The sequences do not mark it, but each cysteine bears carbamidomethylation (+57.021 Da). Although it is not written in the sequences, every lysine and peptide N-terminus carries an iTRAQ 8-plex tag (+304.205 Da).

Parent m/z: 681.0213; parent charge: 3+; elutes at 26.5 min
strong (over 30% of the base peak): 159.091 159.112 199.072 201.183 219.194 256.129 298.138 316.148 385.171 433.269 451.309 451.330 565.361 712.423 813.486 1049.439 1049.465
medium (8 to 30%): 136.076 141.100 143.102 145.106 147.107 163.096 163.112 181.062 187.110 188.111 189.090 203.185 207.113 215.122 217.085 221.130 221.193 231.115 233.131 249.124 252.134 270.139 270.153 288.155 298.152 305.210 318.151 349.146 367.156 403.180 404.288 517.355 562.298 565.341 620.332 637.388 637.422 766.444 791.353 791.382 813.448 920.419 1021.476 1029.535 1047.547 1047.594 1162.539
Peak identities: y1 at 451.309, immonium W at 159.091, b6 at 1049.465, b1 at 433.269, b5 at 920.419, y2 at 637.388, y3 at 766.444, b7 at 1162.539, cleaved tag at 305.210, b4 at 791.382
Proposed sequence: QENDEELLEWK, strong
Molecular formula: C76[13C]14H141N21[15N]2O30 | Theoretical neutral mass: 2040.0625 Da | Error: -10.0 ppm | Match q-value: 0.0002 | Order not fixed by the main ion series: E2-D4

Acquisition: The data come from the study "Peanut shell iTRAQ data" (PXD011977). organism=Arachis hypogaea. Sample details: run type: fraction series; material: shell; extract: high-pH reversed-phase peptide fraction; itraq channels: mixed treatment conditions. The digesting enzyme was trypsin. Acquisition was done on TripleTOF 5600.